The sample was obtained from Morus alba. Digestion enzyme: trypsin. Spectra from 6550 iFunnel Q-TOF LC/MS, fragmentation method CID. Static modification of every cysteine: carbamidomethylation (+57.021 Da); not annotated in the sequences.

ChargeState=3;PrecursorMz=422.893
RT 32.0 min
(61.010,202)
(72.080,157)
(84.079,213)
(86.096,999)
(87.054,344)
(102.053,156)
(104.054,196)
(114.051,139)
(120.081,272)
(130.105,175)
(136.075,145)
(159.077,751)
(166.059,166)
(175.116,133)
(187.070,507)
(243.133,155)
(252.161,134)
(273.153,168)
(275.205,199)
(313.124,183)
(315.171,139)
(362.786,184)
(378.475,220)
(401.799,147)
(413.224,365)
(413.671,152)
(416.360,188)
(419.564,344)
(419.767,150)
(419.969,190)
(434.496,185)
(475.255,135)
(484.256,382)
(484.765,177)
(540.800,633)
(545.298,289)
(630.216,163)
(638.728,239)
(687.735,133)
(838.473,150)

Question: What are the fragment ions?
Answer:
275.205,y2
252.161,y4^2
838.473,y7
484.256,y8^2
540.800,y9^2
187.070,b2
475.255,y8-H2O^2
159.077,a2
243.133,int(IE)
84.079,imm(K-NH3)
86.096,imm(L/I)
102.053,imm(E)
136.075,imm(Y)

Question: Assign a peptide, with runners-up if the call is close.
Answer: DAIEATYIDKK
P(correct): 98%

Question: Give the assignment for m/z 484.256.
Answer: The signal at m/z 484.256 is annotated y8^2: the last 8 residues (EATYIDKK), charge 2+.

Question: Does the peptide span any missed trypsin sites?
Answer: Missed cleavage count: 1; located after K10.